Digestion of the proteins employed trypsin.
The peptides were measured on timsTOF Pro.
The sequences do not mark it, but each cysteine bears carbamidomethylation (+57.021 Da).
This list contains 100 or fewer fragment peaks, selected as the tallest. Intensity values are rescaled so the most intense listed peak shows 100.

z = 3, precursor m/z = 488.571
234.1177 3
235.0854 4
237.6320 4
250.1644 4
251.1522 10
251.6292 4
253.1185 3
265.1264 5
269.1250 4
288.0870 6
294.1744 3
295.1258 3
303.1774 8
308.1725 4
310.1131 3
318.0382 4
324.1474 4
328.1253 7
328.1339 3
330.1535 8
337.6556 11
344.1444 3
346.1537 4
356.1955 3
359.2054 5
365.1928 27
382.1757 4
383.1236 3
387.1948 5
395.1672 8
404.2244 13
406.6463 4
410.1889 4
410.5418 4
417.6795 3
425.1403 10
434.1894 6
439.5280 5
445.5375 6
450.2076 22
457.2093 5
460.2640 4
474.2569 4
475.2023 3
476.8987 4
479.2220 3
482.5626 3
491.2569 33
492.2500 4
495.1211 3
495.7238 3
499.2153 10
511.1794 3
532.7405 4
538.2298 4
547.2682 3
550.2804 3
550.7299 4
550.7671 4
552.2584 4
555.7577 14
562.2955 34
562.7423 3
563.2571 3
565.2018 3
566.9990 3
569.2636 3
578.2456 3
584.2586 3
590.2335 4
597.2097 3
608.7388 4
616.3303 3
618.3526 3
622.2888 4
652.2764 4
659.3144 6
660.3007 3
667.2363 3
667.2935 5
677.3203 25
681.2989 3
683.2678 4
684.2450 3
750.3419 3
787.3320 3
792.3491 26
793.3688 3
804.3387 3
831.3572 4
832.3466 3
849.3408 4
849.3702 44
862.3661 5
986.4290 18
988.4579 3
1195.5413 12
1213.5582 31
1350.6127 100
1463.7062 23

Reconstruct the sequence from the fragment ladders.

Neutral precursor mass: 1462.691 Da, from m/z 488.571 at charge 3+.

Reading from the C-terminal end, the y series starts at water plus a proton (19.018):
y2 303.1774: +284.1596 = a gap consistent with Q + R
y3 404.2244: +101.0470 = T
y4 491.2569: +87.0325 = S
y5 562.2955: +71.0386 = A
y6 677.3203: +115.0248 = D
y7 792.3491: +115.0288 = D
y8 849.3702: +57.0211 = G
y9 986.4290: +137.0588 = H
y11 1213.5582: +227.1292 = a gap consistent with A + R, or L/I + N, or Q + V
y12 1350.6127: +137.0545 = H
The whole peptide (MH+) lies 113.09 above the last y ion, matching L/I

b-ion ladder, read starting at the N-terminus, from a single proton (1.007):
b2 251.1522: +250.1449 = a gap consistent with H + L/I
b3 365.1928: +114.0406 = N

Between the cleavages of b 365.1928 and y 986.4290, by the precursor mass: 113.08 = L/I

So far the sequence reads LHNLHGDDAST(284.1596 Da), with masses in place of the unread parts. L is written for L/I.

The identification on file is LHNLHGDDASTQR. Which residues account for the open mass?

284.1596 = QR (calculated 284.160)
Total: 1462.691 Da calculated, 1462.691 Da from the precursor.

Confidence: 0.99
Fragment assignments: 1350.6127 y12, 849.3702 y8, 562.2955 y5, 491.2569 y4, 1213.5582 y11, 365.1928 b3, 792.3491 y7, 677.3203 y6, 1463.7062 parent, 986.4290 y9, 404.2244 y3, 1195.5413 y11-H2O, 251.1522 b2, 425.1403 internal HGDD, 303.1774 y2, 659.3144 y6-H2O, 667.2935 y12-NH3(2+), 387.1948 y3-NH3, 831.3572 y8-H2O, 308.1725 b5(2+), 460.2640 b4-H2O, 660.3007 y6-NH3, 832.3466 y8-NH3, 482.5626 parent-H2O(3+), 310.1131 internal HGD